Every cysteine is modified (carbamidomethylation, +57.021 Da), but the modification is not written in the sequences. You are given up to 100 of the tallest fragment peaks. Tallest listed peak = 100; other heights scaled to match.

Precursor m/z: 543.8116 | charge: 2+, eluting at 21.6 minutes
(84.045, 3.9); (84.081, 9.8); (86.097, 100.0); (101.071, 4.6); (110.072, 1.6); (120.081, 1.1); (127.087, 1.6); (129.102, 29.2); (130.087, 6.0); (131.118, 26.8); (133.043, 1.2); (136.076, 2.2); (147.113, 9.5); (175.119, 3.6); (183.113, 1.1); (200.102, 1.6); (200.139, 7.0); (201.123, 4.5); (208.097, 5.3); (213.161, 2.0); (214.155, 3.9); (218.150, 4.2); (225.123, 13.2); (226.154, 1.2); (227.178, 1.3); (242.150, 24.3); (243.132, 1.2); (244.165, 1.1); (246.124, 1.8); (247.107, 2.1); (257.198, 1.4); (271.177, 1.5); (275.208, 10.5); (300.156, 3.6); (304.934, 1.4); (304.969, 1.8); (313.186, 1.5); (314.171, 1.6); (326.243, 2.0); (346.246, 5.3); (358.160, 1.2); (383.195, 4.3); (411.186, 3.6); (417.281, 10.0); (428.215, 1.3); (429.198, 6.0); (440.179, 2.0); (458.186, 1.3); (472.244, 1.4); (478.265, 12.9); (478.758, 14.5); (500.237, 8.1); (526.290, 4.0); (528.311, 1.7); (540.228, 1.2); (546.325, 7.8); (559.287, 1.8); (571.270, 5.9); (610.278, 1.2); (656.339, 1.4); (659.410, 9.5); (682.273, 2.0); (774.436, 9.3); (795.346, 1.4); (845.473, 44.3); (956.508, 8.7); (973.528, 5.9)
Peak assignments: 84.05 [immonium E-H2O] | 84.08 [immonium K-NH3] | 86.10 [immonium L/I] | 101.07 [immonium Q] | 129.10 [y1-H2O+] | 130.09 [y1-NH3+] | 147.11 [y1+] | 200.10 [internal QA] | 200.14 [internal AK] | 214.16 [a2+] | 225.12 [b2-NH3+] | 242.15 [b2+] | 243.13 [internal IE] | 257.20 [y2-H2O+] | 271.18 [internal AAK] | 275.21 [y2+] | 300.16 [internal ADI] | 313.19 [b3+] | 314.17 [internal IEA] | 346.25 [y3+] | 358.16 [internal DIE] | 411.19 [b4-NH3+] | 417.28 [y4+] | 428.22 [b4+] | 429.20 [internal ADIE] | 478.27 [y9-H2O++] | 478.76 [y9-NH3++] | 528.31 [y5-H2O+] | 546.33 [y5+] | 659.41 [y6+] | 774.44 [y7+] | 845.47 [y8+] | 956.51 [y9-NH3+] | 973.53 [y9+]
Rank 1: IQADIEAAKK (prob. 99%)
Molecular formula: C47H83N13O16 | Calculated monoisotopic mass: 1085.6081 Da | Matched intensity: 78% | Bond coverage: 9 of 9 | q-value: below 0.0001 | Protein match: Arp2/3 complex 34 kDa subunit (DPMN_062582, A0A9D4C9Z3) | Species: Dreissena polymorpha | Measured neutral mass: 1085.609 Da | Residues whose order the peaks leave open: none

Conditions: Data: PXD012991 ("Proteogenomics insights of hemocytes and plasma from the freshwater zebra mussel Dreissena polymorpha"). Organism: Dreissena polymorpha. Digestion of the proteins employed trypsin. MS/MS acquired on Q Exactive.